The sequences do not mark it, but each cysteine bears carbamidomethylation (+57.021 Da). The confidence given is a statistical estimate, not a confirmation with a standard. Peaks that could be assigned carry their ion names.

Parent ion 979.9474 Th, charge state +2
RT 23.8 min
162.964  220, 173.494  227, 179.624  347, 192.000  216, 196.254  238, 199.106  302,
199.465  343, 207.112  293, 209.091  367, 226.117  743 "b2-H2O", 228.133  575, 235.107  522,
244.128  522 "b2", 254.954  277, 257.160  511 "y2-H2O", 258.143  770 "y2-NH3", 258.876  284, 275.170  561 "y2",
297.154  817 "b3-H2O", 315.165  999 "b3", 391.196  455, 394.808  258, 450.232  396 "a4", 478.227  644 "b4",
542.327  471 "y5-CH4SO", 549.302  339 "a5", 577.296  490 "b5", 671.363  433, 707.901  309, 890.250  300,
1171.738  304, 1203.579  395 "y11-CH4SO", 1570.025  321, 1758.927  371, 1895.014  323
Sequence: DKAYVDSQTSEEM[+15.9949]AIQK, very likely, 90%
Mods: oxidation on M13
Monoisotopic mass: 1957.8939 Da
Error: -7.0 ppm
Protein match: Glutamine--tRNA ligase (Fjoh_1012, A5FL79)
Observed mass: 1957.880 Da

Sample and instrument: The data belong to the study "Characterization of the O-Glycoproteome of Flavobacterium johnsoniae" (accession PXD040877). Species: Flavobacterium johnsoniae UW101. The sample: strain: UW101; material: soluble fraction; extract: SDS-PAGE gel bands, trypsin digest. The proteins had been digested by trypsin. The spectra were recorded on Orbitrap Fusion Lumos.